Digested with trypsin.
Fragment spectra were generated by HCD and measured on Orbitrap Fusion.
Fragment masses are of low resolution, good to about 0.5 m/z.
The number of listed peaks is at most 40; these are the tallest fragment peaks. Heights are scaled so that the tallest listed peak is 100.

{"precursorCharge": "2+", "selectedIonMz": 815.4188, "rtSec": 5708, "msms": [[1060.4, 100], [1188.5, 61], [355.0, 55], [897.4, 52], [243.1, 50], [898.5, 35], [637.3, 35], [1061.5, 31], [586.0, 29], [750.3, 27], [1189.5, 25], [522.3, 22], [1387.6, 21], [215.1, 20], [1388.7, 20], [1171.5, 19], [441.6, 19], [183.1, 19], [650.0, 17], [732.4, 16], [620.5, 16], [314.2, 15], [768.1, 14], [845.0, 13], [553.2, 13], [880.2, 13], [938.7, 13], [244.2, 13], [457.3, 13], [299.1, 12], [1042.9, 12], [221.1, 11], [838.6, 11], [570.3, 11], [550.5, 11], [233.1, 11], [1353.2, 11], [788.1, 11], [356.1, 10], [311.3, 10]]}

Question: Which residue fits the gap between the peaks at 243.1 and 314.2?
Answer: With a residue mass of 71.0, alanine (A) matches the gap of 71.1.

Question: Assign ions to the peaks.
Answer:
522.3  y(4)
637.3  y(5)
750.3  y(6)
897.4  y(7)
1060.4  y(8)
1188.5  y(9)
1387.6  y(11)
243.1  b(2)
314.2  b(3)
570.3  b(5)
732.4  y(6)-H2O
1171.5  y(9)-NH3
553.2  b(5)-NH3
215.1  a(2)
898.5  y(7) isotope
1061.5  y(8) isotope
1189.5  y(9) isotope
1388.7  y(11) isotope

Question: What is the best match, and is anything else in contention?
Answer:
#1 IEAQQYFLDSFLR (prob. 99%)

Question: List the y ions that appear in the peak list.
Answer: y4, y5, y6, y7, y8, y9 and y11.

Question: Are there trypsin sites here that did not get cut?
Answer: There are none.

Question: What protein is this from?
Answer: Cell envelope-like function transcriptional attenuator common domain protein (HMPREF0389_00340, D6GRY4), residues 150 to 162.